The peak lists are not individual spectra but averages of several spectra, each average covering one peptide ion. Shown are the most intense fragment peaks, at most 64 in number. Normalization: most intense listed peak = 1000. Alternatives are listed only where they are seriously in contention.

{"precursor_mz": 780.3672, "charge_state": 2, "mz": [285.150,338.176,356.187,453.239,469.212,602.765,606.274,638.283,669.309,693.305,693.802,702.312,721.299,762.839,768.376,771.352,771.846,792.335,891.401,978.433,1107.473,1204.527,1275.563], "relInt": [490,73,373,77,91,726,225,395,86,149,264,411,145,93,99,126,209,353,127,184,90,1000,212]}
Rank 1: GVQAPESVADHMYR (0.99)
Modifications: none
Order not shown by the fragments: G1-V2
Assignments:
m/z 338.176: y2 +YR
m/z 469.212: y3 +M
m/z 606.274: y4 +H
m/z 721.299: y5 +D
m/z 792.335: y6 +A
m/z 891.401: y7 +V
m/z 978.433: y8 +S
m/z 1107.473: y9 +E
m/z 1204.527: y10 +P
m/z 602.765: y10^2
m/z 1275.563: y11 +A
m/z 638.283: y11^2
m/z 702.312: y12^2 +Q
m/z 285.150: b3 +GVQ
m/z 356.187: b4 +A
m/z 453.239: b5 +P
m/z 669.309: b7 +ES
m/z 768.376: b8 +V
m/z 693.305: b13^2
m/z 693.802: y12-NH3^2
m/z 771.352: parent-H2O^2
m/z 771.846: parent-NH3^2

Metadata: This sample is of Zea mays origin. Fragmentation: CID.